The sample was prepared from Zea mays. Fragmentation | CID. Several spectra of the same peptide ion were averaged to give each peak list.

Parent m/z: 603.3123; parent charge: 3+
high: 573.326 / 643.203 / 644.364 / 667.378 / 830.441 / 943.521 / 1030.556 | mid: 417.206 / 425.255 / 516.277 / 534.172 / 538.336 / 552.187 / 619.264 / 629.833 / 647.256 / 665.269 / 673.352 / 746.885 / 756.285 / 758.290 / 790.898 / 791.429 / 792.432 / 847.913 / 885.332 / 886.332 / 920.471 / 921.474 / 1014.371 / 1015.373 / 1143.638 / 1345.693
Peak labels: 425.26 y(3) | 538.34 y(4) | 629.83 y(10)++ | 647.26 b(6)-H2O | 665.27 b(6) | 667.38 y(5) | 673.35 y(11)++ | 746.89 y(12)++ | 830.44 y(6) | 847.91 y(14)++ | 943.52 y(7) | 1030.56 y(8) | 1143.64 y(9) | 1345.69 y(11)
What it could be:
1) LDSFSDISIYELHIR: 99%